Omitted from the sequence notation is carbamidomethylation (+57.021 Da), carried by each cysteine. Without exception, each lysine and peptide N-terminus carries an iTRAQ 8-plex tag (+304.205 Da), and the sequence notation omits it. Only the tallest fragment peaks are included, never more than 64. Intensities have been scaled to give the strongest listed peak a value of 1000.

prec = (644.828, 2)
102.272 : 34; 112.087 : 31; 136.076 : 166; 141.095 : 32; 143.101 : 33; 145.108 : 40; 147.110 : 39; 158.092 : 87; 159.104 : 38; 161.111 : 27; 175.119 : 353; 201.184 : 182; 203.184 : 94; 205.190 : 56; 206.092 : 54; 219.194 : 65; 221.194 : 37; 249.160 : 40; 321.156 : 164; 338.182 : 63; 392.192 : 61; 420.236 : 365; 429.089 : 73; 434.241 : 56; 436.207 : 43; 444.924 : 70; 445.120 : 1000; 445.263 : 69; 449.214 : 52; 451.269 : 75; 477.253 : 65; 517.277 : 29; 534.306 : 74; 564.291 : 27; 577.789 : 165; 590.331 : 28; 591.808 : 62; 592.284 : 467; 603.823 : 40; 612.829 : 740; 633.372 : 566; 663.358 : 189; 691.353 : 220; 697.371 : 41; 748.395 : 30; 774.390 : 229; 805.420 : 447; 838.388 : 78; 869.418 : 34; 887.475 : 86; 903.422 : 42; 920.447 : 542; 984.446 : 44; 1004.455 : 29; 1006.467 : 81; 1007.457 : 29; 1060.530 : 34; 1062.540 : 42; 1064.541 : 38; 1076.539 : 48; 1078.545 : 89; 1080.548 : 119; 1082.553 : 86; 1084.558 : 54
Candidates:
* DGDVM[+15.9949]LYR | secure
Share of listed intensity explained: 55%
Order not shown by the fragments: none
Fragment annotation: {"612.829": "prec-CH4SO++", "633.372": "y5-CH4SO", "592.284": "b3", "805.420": "y7-CH4SO", "420.236": "b1", "175.119": "y1", "774.390": "b5-CH4SO", "691.353": "b4", "663.358": "a4", "136.076": "imm. Y", "321.156": "y2-NH3", "158.092": "y1-NH3", "887.475": "b6-CH4SO", "838.388": "b5", "451.269": "y3", "534.306": "y4-CH4SO", "477.253": "b2", "338.182": "y2", "434.241": "y3-NH3", "697.371": "y5", "869.418": "y7", "112.087": "imm. R-NH3", "748.395": "y6-CH4SO", "564.291": "a3"}

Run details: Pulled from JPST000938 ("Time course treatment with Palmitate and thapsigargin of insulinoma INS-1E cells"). The biological material was derived from Rattus rattus. The enzyme used for digestion was trypsin. Spectra were acquired by HCD fragmentation; the instrument was LTQ Orbitrap Velos.